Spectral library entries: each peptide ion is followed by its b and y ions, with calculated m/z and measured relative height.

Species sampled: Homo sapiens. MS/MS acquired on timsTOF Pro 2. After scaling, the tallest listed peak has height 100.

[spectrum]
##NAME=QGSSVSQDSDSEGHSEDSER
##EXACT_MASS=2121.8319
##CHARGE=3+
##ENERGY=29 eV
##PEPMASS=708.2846
mz	RelativeIntensity (%)	assignment
430.181	58.9	y7^2
458.691	53.5	y8^2
667.758	60.4	y12^2
674.310	24.0	b7
701.279	63.6	b14^2
722.295	86.0	y6
725.272	78.3	y13^2
789.301	100.0	y14^2
832.817	93.0	y15^2
859.354	45.7	y7
916.375	36.4	y8
925.867	38.8	y17^2
969.383	48.1	y18^2
997.894	79.1	y19^2
1207.471	41.1	b12

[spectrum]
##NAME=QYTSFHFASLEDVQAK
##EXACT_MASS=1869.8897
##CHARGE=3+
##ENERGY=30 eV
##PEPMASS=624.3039
mz	RelativeIntensity (%)	assignment
292.129	91.9	b2
346.208	63.6	y3
393.177	65.7	b3
445.277	71.7	y4
560.304	85.8	y5
622.817	70.7	y11^2
689.346	72.7	y6
696.351	67.7	y12^2
739.867	87.9	y13^2
763.352	100.0	b13^2
764.336	67.7	b6
790.391	72.7	y14^2
802.430	64.6	y7
871.923	50.5	y15^2
889.463	50.5	y8
960.500	80.8	y9
1107.568	53.5	y10

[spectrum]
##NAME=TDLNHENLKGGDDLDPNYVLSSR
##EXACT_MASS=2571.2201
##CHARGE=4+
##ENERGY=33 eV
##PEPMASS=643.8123
mz	RelativeIntensity (%)	assignment
262.151	28.6	y2
330.166	39.5	b3
349.183	5.2	y3
444.209	29.1	b4
462.267	100.0	y4
468.251	47.6	y8^2
525.764	36.2	y9^2
561.336	44.3	y5
581.268	30.5	b5
590.291	34.8	b11^2
639.820	49.0	y11^2
647.805	40.5	b12^2
697.333	31.9	y12^2
705.318	49.5	b13^2
710.310	30.0	b6
724.399	60.0	y6
754.355	30.0	y14^2
761.860	16.7	b14^2
819.374	98.1	b15^2
824.353	33.3	b7
838.442	58.1	y7
867.900	29.5	b16^2
924.922	42.8	b17^2
935.495	25.2	y8
937.437	31.9	b8
1006.453	30.0	b18^2
1050.521	29.1	y9
1065.532	23.8	b9
1122.554	27.6	b10
1179.575	4.8	b11
1278.632	6.7	y11
1294.602	30.0	b12

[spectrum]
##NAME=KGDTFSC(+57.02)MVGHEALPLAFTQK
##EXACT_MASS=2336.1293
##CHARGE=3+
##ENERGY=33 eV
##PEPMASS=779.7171
mz	RelativeIntensity (%)	assignment
376.219	32.4	y3
523.287	55.6	y4
549.267	57.4	b5
594.325	62.1	y5
610.763	77.8	b11^2
627.846	50.9	y11^2
656.356	45.4	y12^2
675.284	67.6	b12^2
767.345	100.0	b14^2
771.411	29.6	y14^2
796.329	88.9	b7
804.461	75.9	y7
872.413	39.8	b16^2
907.932	66.7	b17^2
917.545	52.8	y8
968.476	58.3	y17^2
981.466	51.9	b18^2
988.583	29.6	y9
1019.000	50.0	y18^2
1026.438	62.1	b9
1076.514	34.3	y19^2
1083.460	40.7	b10
1096.019	44.4	b20^2
1105.024	66.7	y20^2
1117.625	46.3	y10

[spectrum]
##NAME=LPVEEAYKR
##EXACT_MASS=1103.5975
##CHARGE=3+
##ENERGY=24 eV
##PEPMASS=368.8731
mz	RelativeIntensity (%)	assignment
303.214	57.3	y2
466.277	70.8	y3
537.314	61.0	y4
568.298	79.2	b5
666.357	75.6	y5
795.400	100.0	y6
894.468	59.8	y7